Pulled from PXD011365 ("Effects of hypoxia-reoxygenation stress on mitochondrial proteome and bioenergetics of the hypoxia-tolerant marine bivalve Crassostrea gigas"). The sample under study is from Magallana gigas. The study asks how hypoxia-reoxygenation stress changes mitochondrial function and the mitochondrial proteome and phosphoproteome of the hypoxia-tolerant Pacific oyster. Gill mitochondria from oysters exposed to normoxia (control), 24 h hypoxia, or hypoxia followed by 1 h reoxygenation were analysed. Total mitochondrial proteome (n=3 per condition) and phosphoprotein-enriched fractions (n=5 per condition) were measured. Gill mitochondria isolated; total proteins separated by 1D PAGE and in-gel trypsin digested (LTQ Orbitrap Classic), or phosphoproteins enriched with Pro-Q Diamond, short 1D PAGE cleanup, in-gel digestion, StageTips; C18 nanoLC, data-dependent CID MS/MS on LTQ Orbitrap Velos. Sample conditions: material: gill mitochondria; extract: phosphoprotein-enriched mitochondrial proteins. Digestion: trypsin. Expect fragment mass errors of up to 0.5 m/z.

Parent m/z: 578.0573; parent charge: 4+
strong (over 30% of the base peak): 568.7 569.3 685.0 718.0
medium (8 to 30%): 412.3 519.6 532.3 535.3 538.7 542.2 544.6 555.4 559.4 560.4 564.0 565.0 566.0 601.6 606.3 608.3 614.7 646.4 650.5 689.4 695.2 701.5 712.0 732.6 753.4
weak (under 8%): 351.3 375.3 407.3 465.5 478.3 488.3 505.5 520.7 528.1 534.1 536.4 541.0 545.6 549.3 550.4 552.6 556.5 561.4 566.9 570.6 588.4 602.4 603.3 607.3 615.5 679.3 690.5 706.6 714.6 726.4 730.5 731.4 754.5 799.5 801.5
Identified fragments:
- y3 +LSR, 375.3
- y5 +LL, 601.6
- y6 +E, 730.5
- y7 +A, 801.5
- y12(2+), 650.5
- y14(3+) +KQ, 519.6
- y18(3+), 685.0
- y19(3+) +V, 718.0
- y16(3+) or b17(3+), 608.3
Suggested sequence: GTVDDEHKQAALDKAELLLSR
How sure: 0.99
Theoretical neutral mass: 2308.2023 Da
Explained intensity: 25%
Bond coverage: 8 of 20
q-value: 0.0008
Order taken from the database: G1-T2, D4-H7, K8-Q9, A10-K14, L19-R21